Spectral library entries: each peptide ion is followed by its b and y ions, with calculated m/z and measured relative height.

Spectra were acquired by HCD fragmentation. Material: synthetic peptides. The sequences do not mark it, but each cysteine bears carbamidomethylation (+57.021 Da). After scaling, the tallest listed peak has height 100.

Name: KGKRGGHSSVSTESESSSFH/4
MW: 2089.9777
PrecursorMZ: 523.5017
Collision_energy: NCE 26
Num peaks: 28
156.077 25 y1
239.108 2 y4^2+
282.624 7 y5^2+
303.145 9 y2
332.190 3 b10^3+
347.146 2 y6^2+
361.200 5 b11^3+
390.177 15 y3
390.662 11 y7^2+
394.883 3 b12^3+
404.730 2 b8^2+
437.897 24 b13^3+
448.246 5 b9^2+
466.908 21 b14^3+
477.209 32 y4
497.781 26 b10^2+
509.922 8 b15^3+
538.933 6 b16^3+
541.297 24 b11^2+
564.241 88 y5
591.821 41 b12^2+
656.342 100 b13^2+
693.284 21 y6
699.858 28 b14^2+
764.379 19 b15^2+
780.316 38 y7
807.895 1 b16^2+
909.358 4 y8

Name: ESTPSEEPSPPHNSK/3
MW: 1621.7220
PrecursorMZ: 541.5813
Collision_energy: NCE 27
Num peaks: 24
147.113 2 y1
217.082 7 b2
234.145 2 y2
318.130 3 b3
340.180 49 y6^2+
348.188 3 y3
383.696 2 y7^2+
415.182 3 b4
432.222 34 y8^2+
485.247 3 y4
496.743 4 y9^2+
561.265 4 y10^2+
582.299 18 y5
604.781 16 y11^2+
631.257 2 b6
653.307 100 y12^2+
679.352 38 y6
703.831 15 y13^2+
760.300 3 b7
766.384 6 y7
863.437 28 y8
992.480 3 y9
1121.522 2 y10
1208.554 1 y11

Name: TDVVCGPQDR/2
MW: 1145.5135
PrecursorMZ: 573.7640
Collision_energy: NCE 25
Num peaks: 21
175.119 4 y1
217.082 26 b2
290.146 2 y2
316.150 69 b3
366.658 10 y6^2+
415.219 22 b4
416.193 11 y7^2+
418.204 1 y3
465.727 13 y8^2+
515.257 12 y4
523.240 1 y9^2+
572.279 57 y5
575.249 9 b5
632.271 2 b6
729.324 1 b7
732.309 100 y6
831.378 50 y7
857.382 1 b8
930.446 13 y8
972.409 1 b9
1045.473 1 y9

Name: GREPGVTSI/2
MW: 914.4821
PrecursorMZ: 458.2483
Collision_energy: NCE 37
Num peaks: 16
132.102 83 y1
214.130 18 b2
219.134 100 y2
220.616 1 b4^2+
249.127 3 b5^2+
298.661 4 b6^2+
320.182 5 y3
343.172 41 b3
349.185 9 b7^2+
392.701 2 b8^2+
440.225 5 b4
497.247 96 b5
573.324 1 y6
596.315 79 b6
697.363 29 b7
784.395 17 b8